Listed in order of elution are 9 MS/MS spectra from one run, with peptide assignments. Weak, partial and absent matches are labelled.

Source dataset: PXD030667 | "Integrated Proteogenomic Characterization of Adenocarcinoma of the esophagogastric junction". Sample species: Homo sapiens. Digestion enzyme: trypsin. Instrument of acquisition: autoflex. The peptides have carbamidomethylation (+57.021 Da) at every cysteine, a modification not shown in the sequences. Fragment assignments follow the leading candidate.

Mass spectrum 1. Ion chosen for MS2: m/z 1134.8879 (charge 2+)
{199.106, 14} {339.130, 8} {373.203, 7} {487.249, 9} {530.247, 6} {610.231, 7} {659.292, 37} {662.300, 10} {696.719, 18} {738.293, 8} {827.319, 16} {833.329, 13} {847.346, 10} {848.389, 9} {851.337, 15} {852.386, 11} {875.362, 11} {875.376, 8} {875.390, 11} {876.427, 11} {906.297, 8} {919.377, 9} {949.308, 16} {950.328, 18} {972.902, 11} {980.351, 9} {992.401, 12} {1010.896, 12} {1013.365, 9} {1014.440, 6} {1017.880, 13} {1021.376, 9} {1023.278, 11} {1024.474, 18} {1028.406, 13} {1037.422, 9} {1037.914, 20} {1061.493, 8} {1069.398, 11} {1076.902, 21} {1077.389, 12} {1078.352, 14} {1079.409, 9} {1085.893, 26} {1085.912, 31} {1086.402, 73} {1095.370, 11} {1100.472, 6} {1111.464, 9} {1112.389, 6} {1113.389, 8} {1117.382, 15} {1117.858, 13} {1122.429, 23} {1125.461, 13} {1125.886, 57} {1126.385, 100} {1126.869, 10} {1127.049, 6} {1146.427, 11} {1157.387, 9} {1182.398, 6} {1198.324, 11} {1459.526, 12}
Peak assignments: 1126.385 (precursor-NH3 2+) | 1125.886 (precursor-H2O 2+) | 659.292 (y6) | 1085.912 (precursor-H3PO4 2+) | 949.308 (y17 2+) | 1095.370 (b10-NH3) | 487.249 (y4) | 980.351 (b9-NH3) | 1021.376 (y19-H3PO4 2+) | 1013.365 (y18 2+) | 1157.387 (y10) | 1113.389 (b10 isotope) | 875.376 (y8) | 373.203 (y3) | 1112.389 (b10)
Peptide matches:
#1 ENQSEGKGS[+79.9663]DS[+79.9663]DSEGDNPEK, tentative, 60%
#2 ENQS[+79.9663]EGKGSDS[+79.9663]DSEGDNPEK, speculative, 20%
Positional isomers that this scan does not fully resolve.

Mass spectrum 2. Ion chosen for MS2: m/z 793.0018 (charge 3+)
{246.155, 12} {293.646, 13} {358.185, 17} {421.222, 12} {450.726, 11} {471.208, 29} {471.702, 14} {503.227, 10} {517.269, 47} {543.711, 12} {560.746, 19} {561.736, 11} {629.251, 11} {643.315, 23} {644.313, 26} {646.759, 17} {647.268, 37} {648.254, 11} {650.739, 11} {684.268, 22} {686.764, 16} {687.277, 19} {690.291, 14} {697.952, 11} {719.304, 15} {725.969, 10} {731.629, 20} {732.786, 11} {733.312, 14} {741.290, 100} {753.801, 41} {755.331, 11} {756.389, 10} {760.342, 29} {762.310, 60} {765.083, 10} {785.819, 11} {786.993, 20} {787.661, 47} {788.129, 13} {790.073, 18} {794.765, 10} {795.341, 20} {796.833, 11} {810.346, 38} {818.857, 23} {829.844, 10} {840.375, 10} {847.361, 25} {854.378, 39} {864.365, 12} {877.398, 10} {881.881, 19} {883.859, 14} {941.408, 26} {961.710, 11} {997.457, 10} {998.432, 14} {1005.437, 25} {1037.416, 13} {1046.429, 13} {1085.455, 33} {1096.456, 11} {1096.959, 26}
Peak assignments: 741.290 (y7) | 762.310 (b15 2+) | 517.269 (y5) | 753.801 (b15-NH3 2+) | 854.378 (y8) | 810.346 (b16-NH3 2+) | 1085.455 (y11) | 471.208 (y9 2+) | 760.342 (precursor-H3PO4 3+) | 941.408 (y9) | 1096.959 (y21 2+ isotope) | 847.361 (b17 2+) | 1005.437 (b9) | 818.857 (b16 2+) | 643.315 (y7-H3PO4) | 684.268 (y6) | 786.993 (precursor-H2O 3+) | 881.881 (b18-H3PO4 2+) | 560.746 (b10 2+) | 646.759 (b12 2+) | 686.764 (y14 2+) | 998.432 (y10) | 690.291 (b13 2+) | 1037.416 (y20-NH3 2+) | 293.646 (y6-H3PO4 2+) | 450.726 (y10-H3PO4 2+) | 1096.456 (y21 2+) | 629.251 (y13 2+) | 503.227 (b9 2+) | 877.398 (b8) | 756.389 (y8-H3PO4)
Peptide matches:
#1 GQTPNHNQQDGDSGSLGS[+79.9663]PSASR, firm, 98%
Precursor mass error: +4.5 ppm
Intensity explained: 62%
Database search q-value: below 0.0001

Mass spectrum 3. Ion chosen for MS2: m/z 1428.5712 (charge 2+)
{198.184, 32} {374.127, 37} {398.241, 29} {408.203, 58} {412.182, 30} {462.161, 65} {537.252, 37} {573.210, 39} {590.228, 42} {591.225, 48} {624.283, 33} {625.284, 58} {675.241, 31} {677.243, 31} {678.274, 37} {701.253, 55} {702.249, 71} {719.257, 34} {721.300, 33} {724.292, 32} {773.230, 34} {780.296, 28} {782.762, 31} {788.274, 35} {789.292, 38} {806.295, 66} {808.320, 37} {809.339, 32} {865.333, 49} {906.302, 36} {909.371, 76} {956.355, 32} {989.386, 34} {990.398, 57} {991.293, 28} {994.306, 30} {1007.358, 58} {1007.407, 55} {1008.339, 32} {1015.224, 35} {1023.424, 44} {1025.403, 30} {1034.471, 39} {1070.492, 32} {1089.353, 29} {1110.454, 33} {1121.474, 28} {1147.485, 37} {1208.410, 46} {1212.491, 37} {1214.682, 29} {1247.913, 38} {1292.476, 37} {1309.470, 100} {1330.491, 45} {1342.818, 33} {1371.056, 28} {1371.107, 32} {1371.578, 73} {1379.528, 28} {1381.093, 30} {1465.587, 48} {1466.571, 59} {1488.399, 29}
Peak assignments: 1309.470 (y12) | 909.371 (y9-H3PO4) | 702.249 (b6-NH3) | 806.295 (b7) | 462.161 (b4) | 408.203 (y4) | 1007.358 (y9) | 701.253 (b6-H2O) | 1465.587 (y14) | 1208.410 (y11) | 1023.424 (y10-H3PO4) | 590.228 (b5) | 808.320 (y8-H3PO4) | 537.252 (y5) | 1292.476 (y12-NH3) | 906.302 (y8) | 788.274 (b7-H2O) | 719.257 (b6) | 989.386 (b9-NH3) | 721.300 (y7-H3PO4) | 1110.454 (y11-H3PO4) | 724.292 (y14-H2O 2+)
Peptide matches:
#1 ENM[+15.9949]AQESSIQEQGVTSNTSDS[+79.9663]ESSSK, tentative, 55%
#2 ENM[+15.9949]AQESSIQEQGVTSNTS[+79.9663]DSESSSK, tentative, 40%
Positional isomers that this scan does not fully resolve.

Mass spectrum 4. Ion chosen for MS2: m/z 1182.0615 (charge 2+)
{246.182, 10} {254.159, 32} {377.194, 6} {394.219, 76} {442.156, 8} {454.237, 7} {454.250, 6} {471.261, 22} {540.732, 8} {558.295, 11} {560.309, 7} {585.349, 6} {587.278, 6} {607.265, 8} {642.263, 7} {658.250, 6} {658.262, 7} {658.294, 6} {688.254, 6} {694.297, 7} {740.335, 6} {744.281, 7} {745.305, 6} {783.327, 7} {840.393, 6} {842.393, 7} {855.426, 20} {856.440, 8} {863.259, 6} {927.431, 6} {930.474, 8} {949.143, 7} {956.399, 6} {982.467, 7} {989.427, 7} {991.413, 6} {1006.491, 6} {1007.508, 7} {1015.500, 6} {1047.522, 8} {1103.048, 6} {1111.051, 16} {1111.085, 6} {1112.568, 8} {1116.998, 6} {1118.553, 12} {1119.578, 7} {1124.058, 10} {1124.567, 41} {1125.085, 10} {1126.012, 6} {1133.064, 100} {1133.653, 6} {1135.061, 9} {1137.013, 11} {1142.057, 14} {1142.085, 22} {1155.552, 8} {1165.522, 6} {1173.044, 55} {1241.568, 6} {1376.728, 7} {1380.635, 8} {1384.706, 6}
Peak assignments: 1133.064 (precursor-H3PO4 2+) | 394.219 (b4-H3PO4) | 1173.044 (precursor-H2O 2+) | 1124.567 (y11) | 254.159 (b2) | 471.261 (y4) | 855.426 (y8) | 558.295 (y5) | 454.237 (y4-NH3) | 658.262 (b6-H2O) | 1006.491 (y20-H3PO4 2+) | 745.305 (b7-H2O)
Peptide matches:
#1 RPAS[+79.9663]PSSPEHLPATPAESPAQR, good, 85%
Precursor mass error: +0.7 ppm
Intensity explained: 49%
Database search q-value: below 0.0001

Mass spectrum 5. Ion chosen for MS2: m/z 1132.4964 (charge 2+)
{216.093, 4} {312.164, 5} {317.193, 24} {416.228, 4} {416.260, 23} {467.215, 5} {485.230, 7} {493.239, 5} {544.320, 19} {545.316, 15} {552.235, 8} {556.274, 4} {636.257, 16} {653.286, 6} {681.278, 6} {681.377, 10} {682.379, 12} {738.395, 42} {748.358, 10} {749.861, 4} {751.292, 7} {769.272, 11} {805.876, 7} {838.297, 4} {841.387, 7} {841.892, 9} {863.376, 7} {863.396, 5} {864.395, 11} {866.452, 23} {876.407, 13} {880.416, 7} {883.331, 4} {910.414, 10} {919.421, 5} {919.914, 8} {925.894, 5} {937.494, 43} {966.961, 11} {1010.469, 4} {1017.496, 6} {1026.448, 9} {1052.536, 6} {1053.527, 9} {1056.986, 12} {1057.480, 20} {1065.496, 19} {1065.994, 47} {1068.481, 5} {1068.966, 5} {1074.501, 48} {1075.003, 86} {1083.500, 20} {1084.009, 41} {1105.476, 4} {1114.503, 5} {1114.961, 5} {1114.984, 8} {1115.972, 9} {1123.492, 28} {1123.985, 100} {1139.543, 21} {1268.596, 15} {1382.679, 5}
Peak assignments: 1123.985 (precursor-NH3 2+) | 937.494 (y9) | 738.395 (y7) | 1084.009 (precursor-H3PO4 2+ isotope) | 1123.492 (precursor-H2O 2+) | 317.193 (y3) | 866.452 (y8) | 416.260 (y4) | 1139.543 (y11) | 1083.500 (precursor-H3PO4 2+) | 544.320 (y5) | 1268.596 (y12) | 769.272 (b7) | 681.377 (y6) | 748.358 (y14 2+) | 841.892 (y16 2+ isotope) | 919.914 (y18-H3PO4 2+ isotope) | 841.387 (y16 2+) | 485.230 (b5-H3PO4) | 805.876 (y15 2+) | 1052.536 (y10) | 1114.503 (b11-H3PO4) | 1068.481 (y20 2+) | 919.421 (y18-H3PO4 2+) | 556.274 (b6-H3PO4) | 883.331 (b8)
Peptide matches:
#1 QSLSS[+79.9663]ADNLESDAQGHQVAAR, tentative, 60%
#2 QSLS[+79.9663]SADNLESDAQGHQVAAR, tentative, 40%
Positional isomers that this scan does not fully resolve.

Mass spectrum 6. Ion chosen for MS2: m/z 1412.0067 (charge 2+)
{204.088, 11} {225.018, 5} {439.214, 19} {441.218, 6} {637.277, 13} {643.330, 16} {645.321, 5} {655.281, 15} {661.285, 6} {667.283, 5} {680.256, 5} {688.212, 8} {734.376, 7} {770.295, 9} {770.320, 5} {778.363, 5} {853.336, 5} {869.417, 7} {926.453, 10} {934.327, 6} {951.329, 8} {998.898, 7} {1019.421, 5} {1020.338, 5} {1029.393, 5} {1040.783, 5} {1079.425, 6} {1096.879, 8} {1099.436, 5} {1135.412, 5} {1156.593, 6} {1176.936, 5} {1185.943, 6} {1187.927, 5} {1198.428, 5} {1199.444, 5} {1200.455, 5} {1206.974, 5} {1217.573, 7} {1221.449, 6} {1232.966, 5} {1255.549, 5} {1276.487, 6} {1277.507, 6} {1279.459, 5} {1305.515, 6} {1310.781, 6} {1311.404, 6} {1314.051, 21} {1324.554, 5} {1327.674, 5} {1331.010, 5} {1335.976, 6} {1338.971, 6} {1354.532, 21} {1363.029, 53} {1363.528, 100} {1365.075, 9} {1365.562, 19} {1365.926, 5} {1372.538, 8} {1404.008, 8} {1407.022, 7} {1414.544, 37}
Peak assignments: 1363.528 (precursor-H3PO4 2+ isotope) | 1363.029 (precursor-H3PO4 2+) | 439.214 (y3) | 643.330 (b7) | 655.281 (y5) | 637.277 (y5-H2O) | 926.453 (b10) | 951.329 (y7) | 869.417 (b9) | 1217.573 (b12) | 1338.971 (b23 2+) | 770.320 (y6) | 1135.412 (b20 2+) | 1176.936 (y20-H3PO4 2+)
Peptide matches:
#1 GLMAGGRPEGQYS[+79.9663]EDEDT[+79.9663]DTDEYK, good, 85%
Precursor mass error: -11.2 ppm
Intensity explained: 42%
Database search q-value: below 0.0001

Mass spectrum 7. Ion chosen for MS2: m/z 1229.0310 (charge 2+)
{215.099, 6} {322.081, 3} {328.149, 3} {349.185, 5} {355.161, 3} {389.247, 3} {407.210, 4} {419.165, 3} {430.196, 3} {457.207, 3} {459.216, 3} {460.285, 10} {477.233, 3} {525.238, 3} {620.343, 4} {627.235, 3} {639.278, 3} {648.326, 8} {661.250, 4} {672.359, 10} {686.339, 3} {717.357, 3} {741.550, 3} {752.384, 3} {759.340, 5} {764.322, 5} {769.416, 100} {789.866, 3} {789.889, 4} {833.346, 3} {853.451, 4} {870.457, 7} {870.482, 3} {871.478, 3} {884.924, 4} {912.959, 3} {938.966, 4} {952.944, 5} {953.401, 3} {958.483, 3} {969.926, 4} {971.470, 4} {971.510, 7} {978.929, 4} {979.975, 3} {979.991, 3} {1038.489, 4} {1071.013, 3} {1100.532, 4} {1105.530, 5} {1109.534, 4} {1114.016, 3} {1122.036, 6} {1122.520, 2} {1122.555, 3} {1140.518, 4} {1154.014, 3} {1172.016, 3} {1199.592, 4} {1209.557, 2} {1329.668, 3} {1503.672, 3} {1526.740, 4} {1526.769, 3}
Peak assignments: 769.416 (y7) | 460.285 (y4) | 672.359 (y6) | 971.510 (y9) | 870.457 (y8) | 215.099 (b2) | 764.322 (b7) | 1526.740 (y14) | 853.451 (y8-NH3) | 1199.592 (y11) | 752.384 (y7-NH3) | 833.346 (b8-H3PO4) | 389.247 (y3) | 328.149 (internal PTE) | 1122.520 (y21-H3PO4 2+)
Peptide matches:
#1 DVATS[+79.9663]PIS[+79.9663]PTENNTTPPDALTR, fair, 75%
#2 DVAT[+79.9663]SPIS[+79.9663]PTENNTTPPDALTR, speculative, 20%
Positional isomers that this scan does not fully resolve.

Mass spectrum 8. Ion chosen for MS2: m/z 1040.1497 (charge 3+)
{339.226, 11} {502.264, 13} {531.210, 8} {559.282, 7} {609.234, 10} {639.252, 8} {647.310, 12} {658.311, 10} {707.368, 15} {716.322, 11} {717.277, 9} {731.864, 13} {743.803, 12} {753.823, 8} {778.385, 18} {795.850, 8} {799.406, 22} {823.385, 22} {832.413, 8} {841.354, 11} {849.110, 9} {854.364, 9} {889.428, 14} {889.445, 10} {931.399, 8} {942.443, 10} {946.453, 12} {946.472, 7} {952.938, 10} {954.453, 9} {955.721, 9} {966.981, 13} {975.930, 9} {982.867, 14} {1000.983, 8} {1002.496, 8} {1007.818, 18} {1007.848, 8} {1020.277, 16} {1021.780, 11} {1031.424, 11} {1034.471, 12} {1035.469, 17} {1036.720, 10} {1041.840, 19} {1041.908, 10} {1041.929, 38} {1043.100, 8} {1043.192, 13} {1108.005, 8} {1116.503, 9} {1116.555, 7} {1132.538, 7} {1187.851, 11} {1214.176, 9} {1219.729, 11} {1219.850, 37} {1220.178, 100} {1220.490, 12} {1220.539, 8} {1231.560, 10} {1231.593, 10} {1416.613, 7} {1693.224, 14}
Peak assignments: 799.406 (y15 2+) | 823.385 (b8-H3PO4) | 707.368 (y13 2+) | 1034.471 (precursor-NH3 3+) | 952.938 (b19-H3PO4 2+) | 1231.560 (y23 2+) | 889.445 (y8) | 954.453 (y27 3+) | 832.413 (y7) | 1116.555 (y10)
Peptide matches:
#1 QEKPSSPS[+79.9663]PMPSSTPSPSLNLGNTEEAIR, speculative, 35%
#2 QEKPSS[+79.9663]PSPMPSSTPSPSLNLGNTEEAIR, speculative, 20%
#3 QEKPSSPSPMPSST[+79.9663]PSPSLNLGNTEEAIR, speculative, 10%
#4 QEKPSSPSPMPSS[+79.9663]TPSPSLNLGNTEEAIR, speculative, 5%
Positional isomers that this scan does not fully resolve.

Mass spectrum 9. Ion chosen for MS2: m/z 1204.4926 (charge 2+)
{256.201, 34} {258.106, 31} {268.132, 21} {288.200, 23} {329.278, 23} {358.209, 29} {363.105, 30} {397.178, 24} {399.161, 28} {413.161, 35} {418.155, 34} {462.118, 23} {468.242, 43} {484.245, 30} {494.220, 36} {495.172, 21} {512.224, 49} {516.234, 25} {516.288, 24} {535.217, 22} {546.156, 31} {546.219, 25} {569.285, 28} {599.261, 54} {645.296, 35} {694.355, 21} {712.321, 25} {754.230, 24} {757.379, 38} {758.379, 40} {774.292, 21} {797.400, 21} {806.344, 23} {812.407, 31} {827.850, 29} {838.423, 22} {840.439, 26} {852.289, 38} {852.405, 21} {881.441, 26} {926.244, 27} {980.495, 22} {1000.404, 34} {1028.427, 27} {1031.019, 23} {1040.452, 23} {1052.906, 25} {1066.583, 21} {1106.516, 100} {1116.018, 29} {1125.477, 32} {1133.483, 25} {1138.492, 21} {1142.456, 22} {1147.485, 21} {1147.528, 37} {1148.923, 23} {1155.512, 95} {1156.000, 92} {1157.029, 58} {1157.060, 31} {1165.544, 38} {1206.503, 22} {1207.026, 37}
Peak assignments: 1155.512 (precursor-H3PO4 2+) | 599.261 (b6) | 512.224 (b5) | 468.242 (y4) | 757.379 (y7) | 494.220 (b5-H2O) | 413.161 (b4) | 827.850 (b17-H3PO4 2+) | 569.285 (y5)
Peptide matches:
#1 HGSMVSLVS[+79.9663]GAS[+79.9663]GYSATSTSSFK, speculative, 15%
#2 HGSMVS[+79.9663]LVS[+79.9663]GASGYSATSTSSFK, speculative, 15%
#3 HGSMVSLVS[+79.9663]GASGYS[+79.9663]ATSTSSFK, speculative, 15%
#4 HGSMVS[+79.9663]LVSGASGY[+79.9663]SATSTSSFK, speculative, 10%
Positional isomers that this scan does not fully resolve.